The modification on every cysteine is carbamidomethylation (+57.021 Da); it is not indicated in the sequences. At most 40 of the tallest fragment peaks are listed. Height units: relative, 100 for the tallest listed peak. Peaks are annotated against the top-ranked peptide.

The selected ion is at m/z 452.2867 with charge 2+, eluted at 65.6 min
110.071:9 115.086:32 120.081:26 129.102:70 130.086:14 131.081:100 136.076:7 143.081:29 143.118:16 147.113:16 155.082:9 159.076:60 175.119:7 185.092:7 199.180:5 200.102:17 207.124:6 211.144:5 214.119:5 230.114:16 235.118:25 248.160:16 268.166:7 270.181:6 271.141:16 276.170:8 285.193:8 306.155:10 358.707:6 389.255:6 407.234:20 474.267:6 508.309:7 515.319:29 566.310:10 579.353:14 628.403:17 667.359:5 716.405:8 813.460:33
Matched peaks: 147.11: y1 +K; 248.16: y2 +T; 515.32: y5 +PGL; 628.40: y6 +L; 276.17: b2 +FK; 389.26: b3 +L; 129.10: y1-H2O; 130.09: y1-NH3; 120.08: imm F
ID: FKLPGLTK [near certain]
Monoisotopic mass: 902.5589 Da; Precursor mass error: -0.1 ppm; Matched intensity: 28%; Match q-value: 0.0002; Observed mass: 902.559 Da
Another precursor seems to contribute: SAAAAGIPHAFLTK [z=3] - 159.08: b2; 230.11: b3; 508.31: y4; 579.35: y5; 716.41: y6; 813.46: y7

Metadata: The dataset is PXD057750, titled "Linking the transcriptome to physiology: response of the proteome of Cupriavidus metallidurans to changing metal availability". The specimen is from Cupriavidus metallidurans CH34. Conditions of this sample: medium: Tris-buffered mineral salt medium with sodium gluconate. The peptides come from proteins digested with trypsin. The measurements used Orbitrap Exploris 480 as the mass spectrometer and HCD for fragmentation.